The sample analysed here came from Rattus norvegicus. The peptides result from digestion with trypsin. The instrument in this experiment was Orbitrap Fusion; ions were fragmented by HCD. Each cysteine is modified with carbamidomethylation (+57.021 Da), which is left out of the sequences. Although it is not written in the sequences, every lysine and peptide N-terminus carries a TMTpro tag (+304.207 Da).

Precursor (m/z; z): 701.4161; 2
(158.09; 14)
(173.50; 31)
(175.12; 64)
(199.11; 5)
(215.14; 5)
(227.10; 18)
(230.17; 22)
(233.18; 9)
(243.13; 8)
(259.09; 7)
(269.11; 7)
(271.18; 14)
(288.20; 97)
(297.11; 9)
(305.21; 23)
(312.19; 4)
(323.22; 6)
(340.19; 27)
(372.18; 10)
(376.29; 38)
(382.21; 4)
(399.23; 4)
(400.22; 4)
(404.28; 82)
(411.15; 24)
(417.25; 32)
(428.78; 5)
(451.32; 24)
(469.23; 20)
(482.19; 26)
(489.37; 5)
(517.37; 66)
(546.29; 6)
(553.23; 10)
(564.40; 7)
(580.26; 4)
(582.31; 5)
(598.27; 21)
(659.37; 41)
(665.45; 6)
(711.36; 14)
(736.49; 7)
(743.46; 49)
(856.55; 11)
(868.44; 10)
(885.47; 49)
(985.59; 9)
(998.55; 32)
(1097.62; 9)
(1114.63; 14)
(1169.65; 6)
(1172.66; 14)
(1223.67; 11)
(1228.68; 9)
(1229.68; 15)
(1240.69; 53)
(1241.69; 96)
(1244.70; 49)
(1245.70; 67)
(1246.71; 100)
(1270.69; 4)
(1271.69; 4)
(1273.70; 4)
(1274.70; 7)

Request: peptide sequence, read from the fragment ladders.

Precursor m/z 701.4161 at 2+ works out to 1400.818 Da neutral mass.

The y series goes from the C-terminus, and its starting value is water plus a proton (19.018):
y1 175.12: +156.10 = R
y2 288.20: +113.08 = L/I
y3 417.25: +129.05 = E
y4 546.29: +129.04 = E
y5 659.37: +113.08 = L/I
y7 885.47: +226.10 = a gap that could be E + P
y8 998.55: +113.08 = L/I
Last y ion to whole peptide (MH+): 403.27 = V with the terminal +304.21

b series, read from the N-terminus, starting from a proton (1.007):
b1 404.28: +403.27 = V with the terminal +304.21
b2 517.37: +113.09 = L/I
b4 743.46: +226.09 = a gap that could be E + P
b5 856.55: +113.09 = L/I
b6 985.59: +129.04 = E
b7 1114.63: +129.04 = E
Step from the final b ion to the whole peptide (MH+ - H2O): 269.18 = a gap that could be L/I + R

These steps get as far as VL[226.09 Da]LEELR, leaving the gaps open. Mass does not tell L from I, so L stands for either.

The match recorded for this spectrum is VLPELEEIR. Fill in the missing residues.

PE accounts for the 226.09 gap (calc. 226.095).
Peptide mass: 1400.820 Da (calculated).

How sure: almost certain, 99%
Peaks accounted for: 288.20 (y2); 404.28 (b1); 517.37 (b2); 175.12 (y1); 743.46 (b4); 885.47 (y7); 659.37 (y5); 376.29 (a1); 998.55 (y8); 417.25 (y3); 340.19 (internal LPE); 305.21 (intact tag); 598.27 (internal PELEE); 469.23 (internal PELE); 227.10 (internal PE); 1114.63 (b7); 711.36 (internal PELEEI); 158.09 (y1-NH3); 271.18 (y2-NH3); 856.55 (b5); 868.44 (y7-NH3); 372.18 (internal ELE); 985.59 (b6); 243.13 (internal EL); 259.09 (internal EE); 546.29 (y4); 215.14 (internal EL-CO); 199.11 (internal PE-CO); 489.37 (a2); 399.23 (y3-H2O); 400.22 (y3-NH3)